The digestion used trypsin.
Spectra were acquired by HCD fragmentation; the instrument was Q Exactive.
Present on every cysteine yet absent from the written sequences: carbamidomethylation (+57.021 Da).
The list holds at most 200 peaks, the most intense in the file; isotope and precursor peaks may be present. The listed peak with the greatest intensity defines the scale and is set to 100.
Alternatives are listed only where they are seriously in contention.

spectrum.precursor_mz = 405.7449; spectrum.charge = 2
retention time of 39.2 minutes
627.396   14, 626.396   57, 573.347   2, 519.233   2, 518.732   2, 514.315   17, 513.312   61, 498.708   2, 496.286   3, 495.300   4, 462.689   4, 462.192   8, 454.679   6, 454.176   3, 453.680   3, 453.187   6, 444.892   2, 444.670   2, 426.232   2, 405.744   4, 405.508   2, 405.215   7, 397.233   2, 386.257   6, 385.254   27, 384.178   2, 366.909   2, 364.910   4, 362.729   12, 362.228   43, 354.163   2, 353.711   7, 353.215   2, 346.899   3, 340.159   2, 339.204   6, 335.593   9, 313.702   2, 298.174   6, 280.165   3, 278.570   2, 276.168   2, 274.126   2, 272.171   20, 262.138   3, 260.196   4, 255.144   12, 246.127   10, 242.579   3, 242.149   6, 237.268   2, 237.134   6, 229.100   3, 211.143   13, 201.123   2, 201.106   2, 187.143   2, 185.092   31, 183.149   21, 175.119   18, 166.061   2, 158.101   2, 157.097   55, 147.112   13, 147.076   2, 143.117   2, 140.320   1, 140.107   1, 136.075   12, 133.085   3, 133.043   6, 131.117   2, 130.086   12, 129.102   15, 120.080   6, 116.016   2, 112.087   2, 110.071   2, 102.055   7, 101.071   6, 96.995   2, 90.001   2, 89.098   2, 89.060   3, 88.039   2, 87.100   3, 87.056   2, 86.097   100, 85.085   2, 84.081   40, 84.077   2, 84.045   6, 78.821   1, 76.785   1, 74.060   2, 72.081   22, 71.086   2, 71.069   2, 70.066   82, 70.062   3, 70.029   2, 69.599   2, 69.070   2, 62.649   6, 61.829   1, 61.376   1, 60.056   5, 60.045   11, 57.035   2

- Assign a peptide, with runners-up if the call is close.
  {"SPLQLPR": 0.99}

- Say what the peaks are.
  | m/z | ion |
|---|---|
| 86.10 | L/I immonium |
| 70.07 | P immonium |
| 513.31 | y4 |
| 626.40 | y5 |
| 157.10 | a2 |
| 362.23 | y6++ |
| 185.09 | b2 |
| 385.25 | y3 |
| 183.15 | int. PL-CO |
| 272.17 | y2 |
| 175.12 | y1 |
| 514.32 | y4 M+1 |
| 627.40 | y5 M+1 |
| 211.14 | int. PL |
| 362.73 | y6++ M+1 |
| 255.14 | y2-NH3 |
| 60.05 | a1 |
| 353.71 | y6-NH3++ |
| 298.17 | b3 |
| 84.05 | Q-NH3 immonium |
| 386.26 | y3 M+1 |
| 101.07 | Q immonium |
| 242.15 | int. LQ |
| 339.20 | int. PLQ |
| 495.30 | y4-H2O |
| 405.74 | precursor++ |
| 496.29 | y4-NH3 |
| 87.10 | L/I immonium M+1 |
| 280.17 | b3-H2O |
| 397.23 | precursor-NH3++ |
| 158.10 | a2 M+1 |
| 71.07 | P immonium M+1 |
| 112.09 | R-NH3 immonium |
| 426.23 | b4 |
| 313.70 | y5++ |

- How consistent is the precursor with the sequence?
  Computed m/z 405.7452, giving -0.9 ppm error.